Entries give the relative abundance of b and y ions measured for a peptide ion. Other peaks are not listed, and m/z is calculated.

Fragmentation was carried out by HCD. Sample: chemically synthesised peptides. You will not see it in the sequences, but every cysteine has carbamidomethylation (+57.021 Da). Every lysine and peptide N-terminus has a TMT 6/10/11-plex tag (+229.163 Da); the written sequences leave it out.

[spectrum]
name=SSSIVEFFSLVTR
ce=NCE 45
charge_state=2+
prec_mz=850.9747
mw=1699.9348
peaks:
832.461	999 (b6)
604.350	759 (b4)
491.266	669 (b3)
175.119	589 (y1)
703.419	579 (b5)
979.530	300 (b7)
317.202	250 (b1)
404.234	250 (b2)
869.488	190 (y7)
276.167	130 (y2)
375.235	90 (y3)
575.351	90 (y5)
1097.599	80 (y9)
998.531	70 (y8)
1126.598	70 (b8)
488.319	50 (y4)
722.420	50 (y6)
1297.715	40 (y11)
1210.683	30 (y10)
1213.630	30 (b9)
1384.747	20 (y12)
1526.830	20 (b12)

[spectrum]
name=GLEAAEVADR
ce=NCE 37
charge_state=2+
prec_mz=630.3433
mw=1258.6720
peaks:
175.119	999 (y1)
800.435	789 (b6)
671.393	380 (b5)
600.355	340 (b4)
1085.568	340 (b9)
529.318	290 (b3)
460.251	260 (y4)
731.368	220 (y7)
899.504	200 (b7)
287.192	170 (b1)
400.276	130 (b2)
860.411	120 (y8)
970.541	90 (b8)
973.495	80 (y9)
361.183	60 (y3)
660.331	60 (y6)
290.146	50 (y2)
589.294	40 (y5)

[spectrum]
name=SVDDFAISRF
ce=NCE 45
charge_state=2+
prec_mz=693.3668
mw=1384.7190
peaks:
646.325	999 (b4)
593.341	390 (y5)
793.393	380 (b5)
740.409	280 (y6)
317.202	270 (b1)
531.298	260 (b3)
864.430	250 (b6)
855.436	110 (y7)
416.271	100 (b2)
322.187	60 (y2)
409.219	60 (y3)
166.086	30 (y1)
522.303	30 (y4)
610.827	20 (b9++)
970.463	20 (y8)
977.514	20 (b7)
1069.531	10 (y9)

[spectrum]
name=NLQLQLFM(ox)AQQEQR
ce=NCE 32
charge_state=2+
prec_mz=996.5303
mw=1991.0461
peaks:
585.356	999 (b3)
826.498	739 (b5)
344.213	709 (b1)
939.582	629 (b6)
457.297	619 (b2)
698.440	529 (b4)
303.178	410 (y2)
1086.651	400 (b7)
175.119	280 (y1)
759.374	260 (y6)
1294.621	150 (y10)
560.279	130 (y4)
688.337	130 (y5)
1053.478	130 (y8)
1166.562	130 (y9)
1407.705	130 (y11)
1535.763	100 (y12)
432.220	80 (y3)
906.410	80 (y7)
1233.686	80 (b8)
1432.782	50 (b10)
1648.848	50 (y13)
1304.723	40 (b9)
1560.841	20 (b11)
1689.883	20 (b12)

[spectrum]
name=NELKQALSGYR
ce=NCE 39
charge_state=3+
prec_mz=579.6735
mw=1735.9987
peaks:
571.850	999 (b6++)
175.119	892 (y1)
536.332	714 (b5++)
700.419	571 (b9++)
472.302	500 (b4++)
628.392	500 (b7++)
781.951	500 (b10++)
473.256	428 (b2)
632.882	357 (y9++)
671.908	357 (b8++)
344.213	285 (b1)
482.236	214 (y4)
576.340	214 (y8++)
697.404	214 (y10++)
794.416	214 (y7)
586.340	178 (b3)
595.320	178 (y5)
666.357	178 (y6)
395.204	107 (y3)
338.182	36 (y2)

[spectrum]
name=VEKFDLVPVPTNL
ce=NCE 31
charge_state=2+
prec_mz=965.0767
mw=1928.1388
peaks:
444.245	999 (y4)
645.397	859 (b7++)
743.458	639 (b9++)
1289.787	420 (b7)
693.924	260 (b8++)
595.863	230 (b6++)
640.366	210 (y6)
1485.908	200 (b9)
246.145	180 (y2)
1190.719	180 (b6)
1077.635	150 (b5)
347.193	70 (y3)
329.239	30 (b1)
815.539	30 (b3)
842.508	30 (b11++)
899.529	30 (b12++)
962.608	30 (b4)
1386.840	30 (b8)
458.281	20 (b2)
543.314	20 (y5)
739.435	10 (y7)

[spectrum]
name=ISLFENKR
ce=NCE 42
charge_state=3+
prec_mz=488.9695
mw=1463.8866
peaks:
430.286	999 (b2)
543.370	889 (b3)
175.119	729 (y1)
561.827	500 (y7++)
343.254	450 (b1)
323.714	350 (y3++)
690.439	340 (b4)
819.481	150 (b5)
922.531	110 (y5)
1122.647	110 (y7)
518.311	100 (y6++)
461.769	70 (y5++)
933.524	60 (b6)
266.692	50 (y2++)
775.462	50 (y4)
388.235	40 (y4++)
1035.615	40 (y6)
532.377	30 (y2)

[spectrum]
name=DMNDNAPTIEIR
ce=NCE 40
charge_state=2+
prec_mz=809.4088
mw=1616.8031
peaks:
175.119	999 (y1)
705.307	969 (b4)
288.203	959 (y2)
345.197	899 (b1)
819.350	709 (b5)
890.388	649 (b6)
913.510	649 (y8)
728.430	300 (y6)
590.281	260 (b3)
476.238	230 (b2)
1273.620	230 (y11)
799.467	170 (y7)
530.330	160 (y4)
1088.488	120 (b8)
417.246	110 (y3)
1028.537	80 (y9)
1142.580	70 (y10)
987.440	50 (b7)
631.377	40 (y5)
1201.572	20 (b9)
1330.615	20 (b10)

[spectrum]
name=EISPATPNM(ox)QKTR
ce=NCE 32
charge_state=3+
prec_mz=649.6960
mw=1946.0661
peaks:
828.466	999 (b6)
359.213	799 (b1)
559.329	799 (b3)
560.311	599 (y7++)
727.419	599 (b5)
175.119	400 (y1)
472.297	400 (b2)
694.880	400 (y10++)
738.396	400 (y11++)
794.938	400 (y12++)